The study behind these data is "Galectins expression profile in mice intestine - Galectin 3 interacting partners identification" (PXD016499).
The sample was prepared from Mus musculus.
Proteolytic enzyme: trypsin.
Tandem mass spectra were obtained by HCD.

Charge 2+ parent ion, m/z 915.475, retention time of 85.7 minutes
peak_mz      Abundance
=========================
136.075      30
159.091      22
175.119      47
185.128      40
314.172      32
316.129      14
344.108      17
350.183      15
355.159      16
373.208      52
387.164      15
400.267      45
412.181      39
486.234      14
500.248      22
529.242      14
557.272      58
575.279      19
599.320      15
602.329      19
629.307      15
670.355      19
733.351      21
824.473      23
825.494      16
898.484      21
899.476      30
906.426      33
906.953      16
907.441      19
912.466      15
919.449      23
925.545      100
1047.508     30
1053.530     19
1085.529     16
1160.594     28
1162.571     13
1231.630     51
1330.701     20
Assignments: 159.091 Imm-W; 185.128 b(2); 314.172 b(3); 316.129 int EW; 373.208 y(3); 387.164 int AEW; 486.234 int AEWV; 500.248 b(4); 557.272 y(4)-H2O; 575.279 y(4); 599.320 b(5); 670.355 b(6); 733.351 y(6); 906.953 precursor-NH3++; 919.449 y(8); 1047.508 y(9); 1160.594 y(10); 1231.630 y(11); 1330.701 y(12)
ID: LAEWVAIQSVSAW(ox)PEK (90%)
Mods: oxidation on W13
Chemical formula: C85H128N20O25
Theoretical neutral mass: 1828.9360 Da
Backbone bonds with an ion: 10 of 15
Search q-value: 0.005
Order taken from the database: L1-A2, S9-V10, S11-A12, P14-K16